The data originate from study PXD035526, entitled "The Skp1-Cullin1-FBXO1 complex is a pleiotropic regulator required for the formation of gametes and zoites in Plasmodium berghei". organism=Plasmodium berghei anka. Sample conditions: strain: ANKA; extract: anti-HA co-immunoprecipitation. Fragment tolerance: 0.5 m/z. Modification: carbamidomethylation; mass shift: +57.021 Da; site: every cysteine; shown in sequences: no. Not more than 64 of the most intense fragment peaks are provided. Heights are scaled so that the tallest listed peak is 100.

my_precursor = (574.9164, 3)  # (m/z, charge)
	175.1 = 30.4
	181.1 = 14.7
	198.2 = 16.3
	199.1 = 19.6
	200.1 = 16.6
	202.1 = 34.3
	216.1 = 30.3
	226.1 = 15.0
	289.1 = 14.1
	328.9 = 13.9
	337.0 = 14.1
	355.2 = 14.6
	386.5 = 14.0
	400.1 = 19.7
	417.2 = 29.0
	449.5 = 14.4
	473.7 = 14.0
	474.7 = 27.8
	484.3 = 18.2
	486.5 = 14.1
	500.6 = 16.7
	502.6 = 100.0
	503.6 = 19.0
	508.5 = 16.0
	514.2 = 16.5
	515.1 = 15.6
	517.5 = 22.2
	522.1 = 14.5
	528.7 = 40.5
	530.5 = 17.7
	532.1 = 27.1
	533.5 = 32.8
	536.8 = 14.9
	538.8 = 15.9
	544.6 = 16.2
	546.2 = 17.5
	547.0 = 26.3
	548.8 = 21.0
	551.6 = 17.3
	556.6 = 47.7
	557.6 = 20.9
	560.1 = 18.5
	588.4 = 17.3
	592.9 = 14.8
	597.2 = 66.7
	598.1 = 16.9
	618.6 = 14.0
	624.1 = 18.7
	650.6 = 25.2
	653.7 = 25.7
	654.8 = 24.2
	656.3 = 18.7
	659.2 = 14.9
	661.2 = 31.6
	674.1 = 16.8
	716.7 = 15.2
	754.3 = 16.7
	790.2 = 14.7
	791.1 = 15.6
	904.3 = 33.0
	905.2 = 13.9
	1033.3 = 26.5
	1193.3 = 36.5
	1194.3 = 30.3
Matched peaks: 175.1 y1, 289.1 y2, 661.2 y5, 790.2 y6, 904.3 y7, 1033.3 y8, 517.5 y8++, 1193.3 y9, 597.2 y9++, 754.3 y12++, 216.1 b2, 514.2 y4-H2O, 400.1 y3-NH3 or b4-NH3, 417.2 y3 or b4, 532.1 y4 or b9++, 653.7 y10++ or b11++, 905.2 y7 iso1, 1194.3 y9 iso1
Best match: TNSNICENEEDKNR
Probability: 99%
Molecular formula: C65H107N23O30S; Theoretical neutral mass: 1721.7275 Da; Backbone bonds with an ion: 8 of 13; Measured neutral mass: 1721.727 Da